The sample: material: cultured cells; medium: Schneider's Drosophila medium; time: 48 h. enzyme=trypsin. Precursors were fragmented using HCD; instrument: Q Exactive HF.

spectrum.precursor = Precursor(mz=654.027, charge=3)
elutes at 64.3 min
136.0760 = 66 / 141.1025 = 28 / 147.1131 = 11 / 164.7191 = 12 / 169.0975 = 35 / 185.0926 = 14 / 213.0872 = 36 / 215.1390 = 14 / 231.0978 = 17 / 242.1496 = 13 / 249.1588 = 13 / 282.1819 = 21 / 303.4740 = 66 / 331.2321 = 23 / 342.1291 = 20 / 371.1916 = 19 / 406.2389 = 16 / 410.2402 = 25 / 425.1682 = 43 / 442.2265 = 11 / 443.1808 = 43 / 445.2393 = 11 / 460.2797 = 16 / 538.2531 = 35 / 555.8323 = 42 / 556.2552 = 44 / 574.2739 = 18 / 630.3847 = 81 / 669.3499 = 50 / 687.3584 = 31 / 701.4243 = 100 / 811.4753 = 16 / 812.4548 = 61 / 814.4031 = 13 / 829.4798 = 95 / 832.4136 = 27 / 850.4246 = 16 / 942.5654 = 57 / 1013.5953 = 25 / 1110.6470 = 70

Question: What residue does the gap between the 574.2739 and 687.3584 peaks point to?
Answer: Spacing 113.0845 -> leucine or isoleucine (L/I), residue mass 113.0841.

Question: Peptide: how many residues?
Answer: The peptide has 18 residues.

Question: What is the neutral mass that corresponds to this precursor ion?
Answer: By the relation M = (m/z − 1.00728) × 3, M is 1959.059 Da.

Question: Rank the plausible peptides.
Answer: ETETILYPAIQAGLEALK - 99%

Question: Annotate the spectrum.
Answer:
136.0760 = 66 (immonium Y) / 141.1025 = 28 (internal PA-CO) / 147.1131 = 11 (y1+) / 164.7191 = 12 (?) / 169.0975 = 35 (internal PA) / 185.0926 = 14 (?) / 213.0872 = 36 (b2-H2O+) / 215.1390 = 14 (internal TI) / 231.0978 = 17 (b2+) / 242.1496 = 13 (internal IQ) / 249.1588 = 13 (?) / 282.1819 = 21 (internal PAI) / 303.4740 = 66 (?) / 331.2321 = 23 (y3+) / 342.1291 = 20 (b3-H2O+) / 371.1916 = 19 (internal AGLE) / 406.2389 = 16 (y8-H2O++) / 410.2402 = 25 (internal PAIQ) / 425.1682 = 43 (?) / 442.2265 = 11 (?) / 443.1808 = 43 (b4-H2O+) / 445.2393 = 11 (?) / 460.2797 = 16 (y4+) / 538.2531 = 35 (?) / 555.8323 = 42 (y11++) / 556.2552 = 44 (?) / 574.2739 = 18 (b5+) / 630.3847 = 81 (y6+) / 669.3499 = 50 (b6-H2O+) / 687.3584 = 31 (b6+) / 701.4243 = 100 (y7+) / 811.4753 = 16 (y8-H2O+) / 812.4548 = 61 (y8-NH3+) / 814.4031 = 13 (?) / 829.4798 = 95 (y8+) / 832.4136 = 27 (b7-H2O+) / 850.4246 = 16 (b7+) / 942.5654 = 57 (y9+) / 1013.5953 = 25 (y10+) / 1110.6470 = 70 (y11+)

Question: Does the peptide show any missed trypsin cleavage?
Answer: Zero missed sites.

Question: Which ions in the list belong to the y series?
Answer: y1, y3, y4, y6, y7, y8, y9, y10 and y11.

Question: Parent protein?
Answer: Secretory 24CD, isoform C (Sec24CD, M9PC99), residues 714 to 731.

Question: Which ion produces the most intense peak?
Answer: m/z: 701.4243 | Ion: y7+ | Description: the last 7 residues (AGLEALK), charge 1+